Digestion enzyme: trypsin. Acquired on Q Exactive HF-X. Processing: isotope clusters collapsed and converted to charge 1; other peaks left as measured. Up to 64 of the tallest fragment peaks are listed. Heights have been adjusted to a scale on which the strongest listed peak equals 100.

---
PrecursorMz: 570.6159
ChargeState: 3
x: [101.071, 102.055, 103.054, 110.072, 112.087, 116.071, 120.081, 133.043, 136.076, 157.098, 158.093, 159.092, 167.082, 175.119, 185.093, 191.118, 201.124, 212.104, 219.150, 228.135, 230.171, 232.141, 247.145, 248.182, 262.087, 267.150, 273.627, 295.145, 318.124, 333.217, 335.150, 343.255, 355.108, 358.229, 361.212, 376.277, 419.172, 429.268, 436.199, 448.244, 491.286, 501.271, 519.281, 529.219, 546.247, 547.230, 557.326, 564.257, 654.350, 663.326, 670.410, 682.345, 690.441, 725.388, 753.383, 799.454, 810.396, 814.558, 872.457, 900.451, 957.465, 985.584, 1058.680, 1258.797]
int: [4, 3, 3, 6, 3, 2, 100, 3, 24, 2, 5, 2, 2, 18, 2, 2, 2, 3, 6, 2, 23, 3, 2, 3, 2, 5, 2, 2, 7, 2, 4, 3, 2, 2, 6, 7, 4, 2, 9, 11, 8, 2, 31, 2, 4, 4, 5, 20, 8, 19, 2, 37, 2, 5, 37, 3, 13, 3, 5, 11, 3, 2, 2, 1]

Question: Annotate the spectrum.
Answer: y1 +R (175.12), y2 +C(+57.02) (335.15), y3 +T (436.20), y4 +Q (564.26), y5 +V (663.33), y6 +F (810.40), y7 +F (957.47), b1 +(+229.16)-M (361.21), b2 +S (448.24), b3 +A (519.28), b4 +Y (682.35), b5 +A (753.38), b6 +F (900.45), y1-NH3 (158.09), y2-NH3 (318.12), y3-NH3 (419.17), y4-H2O (546.25), y4-NH3 (547.23), y4-H2O^2 (273.63), b3-H2O (501.27), a1 (333.22), a3 (491.29), a4 (654.35), a5 (725.39), a6 (872.46), internal FV-CO (219.15), internal VQ (228.14), internal FV (247.15), internal TC(+57.02) (262.09), internal FF-CO (267.15), internal FF (295.15), immonium Q (101.07), immonium R-NH3 (112.09), immonium F (120.08), immonium C(cam) (133.04), immonium Y (136.08), cleaved tag (230.17)

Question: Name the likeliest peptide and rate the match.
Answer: (+229.16)-MSAYAFFVQTC(+57.02)R
Reliability: 0.99

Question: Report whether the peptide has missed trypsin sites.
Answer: The peptide contains none.

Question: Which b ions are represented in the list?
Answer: b1, b2, b3, b4, b5 and b6.